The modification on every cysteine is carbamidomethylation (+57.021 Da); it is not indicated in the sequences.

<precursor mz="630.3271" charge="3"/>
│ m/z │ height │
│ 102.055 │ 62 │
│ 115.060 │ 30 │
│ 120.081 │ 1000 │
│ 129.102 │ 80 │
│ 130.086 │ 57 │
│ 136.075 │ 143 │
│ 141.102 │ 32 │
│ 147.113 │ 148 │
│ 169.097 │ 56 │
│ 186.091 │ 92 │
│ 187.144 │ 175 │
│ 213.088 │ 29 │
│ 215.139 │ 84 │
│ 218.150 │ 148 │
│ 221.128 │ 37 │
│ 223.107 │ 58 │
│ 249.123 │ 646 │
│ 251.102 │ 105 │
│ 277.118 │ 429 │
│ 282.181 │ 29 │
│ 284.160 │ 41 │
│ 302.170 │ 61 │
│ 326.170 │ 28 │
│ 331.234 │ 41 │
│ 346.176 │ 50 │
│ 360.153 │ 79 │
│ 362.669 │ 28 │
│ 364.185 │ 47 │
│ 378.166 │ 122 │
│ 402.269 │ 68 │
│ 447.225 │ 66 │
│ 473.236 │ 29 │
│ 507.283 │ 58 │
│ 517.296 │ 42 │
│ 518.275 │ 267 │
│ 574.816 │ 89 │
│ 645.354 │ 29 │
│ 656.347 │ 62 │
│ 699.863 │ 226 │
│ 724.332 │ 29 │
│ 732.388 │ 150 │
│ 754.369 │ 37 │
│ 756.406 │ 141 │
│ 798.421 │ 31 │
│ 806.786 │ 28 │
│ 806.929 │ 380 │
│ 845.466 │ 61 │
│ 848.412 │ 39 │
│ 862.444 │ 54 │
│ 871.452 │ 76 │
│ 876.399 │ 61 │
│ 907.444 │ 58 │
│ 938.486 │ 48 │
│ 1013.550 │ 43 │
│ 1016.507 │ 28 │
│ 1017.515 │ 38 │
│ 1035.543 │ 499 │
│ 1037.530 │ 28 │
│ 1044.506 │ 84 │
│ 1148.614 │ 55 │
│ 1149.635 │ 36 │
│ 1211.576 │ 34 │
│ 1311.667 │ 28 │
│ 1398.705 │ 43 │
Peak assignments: -
Shortlist: not identified

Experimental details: Organism(s): Marchantia polymorpha. Sample details: run type: fraction series; material: thallus with rhizoids; pooled conditions: Tak-1, Tak-2, Mpfer-1, Mpmri-1; extract: strong cation exchange fractionation; fraction: SCX fraction 6. Digest: trypsin. These are HCD spectra acquired on Q Exactive Plus.